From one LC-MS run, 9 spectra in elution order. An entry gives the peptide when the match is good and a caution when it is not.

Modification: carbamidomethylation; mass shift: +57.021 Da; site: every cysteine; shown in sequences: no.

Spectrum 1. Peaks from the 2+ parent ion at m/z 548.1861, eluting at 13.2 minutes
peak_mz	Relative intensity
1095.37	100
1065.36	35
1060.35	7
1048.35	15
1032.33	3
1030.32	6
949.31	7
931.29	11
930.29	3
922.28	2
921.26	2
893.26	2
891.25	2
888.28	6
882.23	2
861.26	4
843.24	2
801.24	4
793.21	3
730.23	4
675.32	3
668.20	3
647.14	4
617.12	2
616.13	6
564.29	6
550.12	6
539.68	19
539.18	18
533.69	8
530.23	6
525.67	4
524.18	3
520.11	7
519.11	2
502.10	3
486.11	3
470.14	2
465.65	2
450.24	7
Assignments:
450.24  y3+
465.65  y7-H2O++
539.18  parent-H2O++
539.68  parent-NH3++
564.29  y4+
675.32  y5-H2O+
793.21  b6+
861.26  y6+
893.26  a7+
921.26  b7+
930.29  y7-H2O+
931.29  y7-NH3+
1095.37  parent+
Assignment: FSDENFQR, carrying an iron(III) ion in place of three protons (+52.911 Da) at an undetermined site 90%

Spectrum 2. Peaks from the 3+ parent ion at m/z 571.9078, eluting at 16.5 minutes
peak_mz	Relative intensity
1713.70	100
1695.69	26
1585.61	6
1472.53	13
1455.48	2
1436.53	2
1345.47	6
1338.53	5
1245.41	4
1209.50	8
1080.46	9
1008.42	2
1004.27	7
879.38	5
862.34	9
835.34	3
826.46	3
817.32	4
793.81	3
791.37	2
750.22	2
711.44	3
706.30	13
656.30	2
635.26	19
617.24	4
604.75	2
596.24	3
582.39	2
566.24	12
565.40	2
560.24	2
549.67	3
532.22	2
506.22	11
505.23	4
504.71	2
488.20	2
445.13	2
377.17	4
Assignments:
377.17  y3+
488.20  y4-H2O+
504.71  b8++
506.22  y4+
566.24  parent-NH3+++
582.39  b5+
596.24  b10-NH3++
604.75  b10++
617.24  y5-H2O+
635.26  y5+
706.30  y6+
711.44  b6+
817.32  y7-H2O+
835.34  y7+
862.34  b7-NH3+
879.38  b7+
1008.42  b8+
1245.41  y10+
1455.48  y12-NH3+
1472.53  y12+
1585.61  y13+
1713.70  parent+
Assignment: KIQVLEDEAEESDR with an iron(III) ion in place of three protons (+52.911 Da); the site is not settled 90%

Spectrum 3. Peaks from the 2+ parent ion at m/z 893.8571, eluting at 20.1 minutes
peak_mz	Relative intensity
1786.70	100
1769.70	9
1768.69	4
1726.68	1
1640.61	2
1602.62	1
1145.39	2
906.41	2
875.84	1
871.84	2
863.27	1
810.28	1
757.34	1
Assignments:
906.41  y9+
1145.39  y11+
1640.61  b15+
1786.70  parent+
Assignment: WQEVVDAGTSQADAEK with an iron(III) ion in place of three protons (+52.911 Da); the site is not settled 40%; alternatively anything else 60%

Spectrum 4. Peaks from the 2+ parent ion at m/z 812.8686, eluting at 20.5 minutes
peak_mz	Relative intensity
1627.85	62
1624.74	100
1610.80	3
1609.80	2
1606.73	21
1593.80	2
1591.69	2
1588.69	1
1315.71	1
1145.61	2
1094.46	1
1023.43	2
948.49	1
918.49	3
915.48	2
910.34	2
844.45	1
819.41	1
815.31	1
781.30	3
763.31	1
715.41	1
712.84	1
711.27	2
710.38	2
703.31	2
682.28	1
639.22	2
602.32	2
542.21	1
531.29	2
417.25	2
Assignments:
417.25  y4+
531.29  y5+
602.32  y6+
639.22  b6+
715.41  y7+
781.30  b8+
844.45  y8+
910.34  b9+
915.48  y9+
1023.43  b10+
1094.46  b11+
1624.74  parent+
Assignment: SNLDANAAELANAQAK and an aluminium ion in place of three protons (+23.958 Da), position not fixed by the fragments 40%; alternatively anything else 60%

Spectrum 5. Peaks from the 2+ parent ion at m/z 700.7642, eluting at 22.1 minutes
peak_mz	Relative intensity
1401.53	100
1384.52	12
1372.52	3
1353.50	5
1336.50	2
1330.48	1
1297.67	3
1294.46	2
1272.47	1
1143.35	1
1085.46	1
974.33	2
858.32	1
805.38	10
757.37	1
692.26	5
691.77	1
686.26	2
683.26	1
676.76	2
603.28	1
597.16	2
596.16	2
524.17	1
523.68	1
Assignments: none made
Assignment: no peptide assigned

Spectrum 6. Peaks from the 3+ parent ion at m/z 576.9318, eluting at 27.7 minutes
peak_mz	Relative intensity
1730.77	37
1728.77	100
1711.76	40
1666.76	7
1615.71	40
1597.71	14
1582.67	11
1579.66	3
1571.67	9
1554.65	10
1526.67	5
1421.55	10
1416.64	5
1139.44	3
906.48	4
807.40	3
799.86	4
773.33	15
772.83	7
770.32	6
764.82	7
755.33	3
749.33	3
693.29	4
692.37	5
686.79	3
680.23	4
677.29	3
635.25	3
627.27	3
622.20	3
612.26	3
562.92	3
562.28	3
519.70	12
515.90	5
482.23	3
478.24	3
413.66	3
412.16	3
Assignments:
478.24  y4+
692.37  y6+
772.83  y13++
807.40  y7+
906.48  y8+
1526.67  y13-H2O+
1582.67  b14+
1597.71  y14-H2O+
1615.71  y14+
1728.77  parent+
Assignment: LAELQSQVDTLTTEK, carrying an iron(III) ion in place of three protons (+52.911 Da) at an undetermined site 90%

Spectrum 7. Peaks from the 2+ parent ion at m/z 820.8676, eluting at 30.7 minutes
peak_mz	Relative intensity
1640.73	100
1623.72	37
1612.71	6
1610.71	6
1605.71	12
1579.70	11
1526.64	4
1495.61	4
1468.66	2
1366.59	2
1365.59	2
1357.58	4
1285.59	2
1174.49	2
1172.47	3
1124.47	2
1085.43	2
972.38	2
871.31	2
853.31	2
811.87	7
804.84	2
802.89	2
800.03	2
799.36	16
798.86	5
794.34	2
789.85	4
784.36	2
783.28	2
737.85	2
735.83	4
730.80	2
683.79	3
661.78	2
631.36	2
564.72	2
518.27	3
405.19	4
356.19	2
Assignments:
356.19  b4+
405.19  y3+
631.36  y5+
811.87  parent-H2O++
1085.43  y10+
1172.47  y11+
1365.59  b14+
1366.59  b14+ iso1
1640.73  parent+
Assignment: GNLALSGGATDILEEK and an iron(III) ion in place of three protons (+52.911 Da), position not fixed by the fragments 40%; alternatively anything else 60%

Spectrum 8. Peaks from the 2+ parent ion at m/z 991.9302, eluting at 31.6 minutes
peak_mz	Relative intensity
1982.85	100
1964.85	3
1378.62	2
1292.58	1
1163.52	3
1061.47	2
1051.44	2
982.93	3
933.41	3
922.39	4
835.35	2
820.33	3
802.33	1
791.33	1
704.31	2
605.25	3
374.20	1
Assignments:
605.25  y5+
704.31  y6+
791.33  y14++
802.33  b9-H2O+
820.33  b9+
835.35  y7+
922.39  y8+
933.41  b10+
982.93  parent-H2O++
1061.47  b11+
1163.52  y10+
1292.58  y11+
1378.62  b14+
1982.85  parent+
Assignment: SGSGLSDSEIQSMVDDAER 90%

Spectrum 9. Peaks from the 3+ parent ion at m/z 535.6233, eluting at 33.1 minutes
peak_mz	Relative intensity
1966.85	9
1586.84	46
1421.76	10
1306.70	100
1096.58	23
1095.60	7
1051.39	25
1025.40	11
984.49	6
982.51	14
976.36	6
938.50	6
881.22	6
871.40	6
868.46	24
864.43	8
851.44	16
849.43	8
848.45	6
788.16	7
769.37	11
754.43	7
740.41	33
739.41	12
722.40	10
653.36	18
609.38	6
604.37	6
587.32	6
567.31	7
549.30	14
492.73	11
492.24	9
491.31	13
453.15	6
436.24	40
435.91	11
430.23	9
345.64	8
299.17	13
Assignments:
299.17  b3+
491.31  b5-H2O+
492.24  y8++
567.31  internal PILDQ
604.37  b6-H2O+
653.36  y5+
722.40  y6-H2O+
740.41  y6+
848.45  b8-NH3+
851.44  y7-NH3+
868.46  y7+
1096.58  y9+
1306.70  y11+
Assignment: QGLPILDQSN[+0.9840]LLHR 80%; alternatively anything else 20%

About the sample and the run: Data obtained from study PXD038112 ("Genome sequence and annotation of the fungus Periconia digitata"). Species of origin: Periconia digitata. Digestion: trypsin. The mass spectrometer used for acquisition was timsTOF Pro.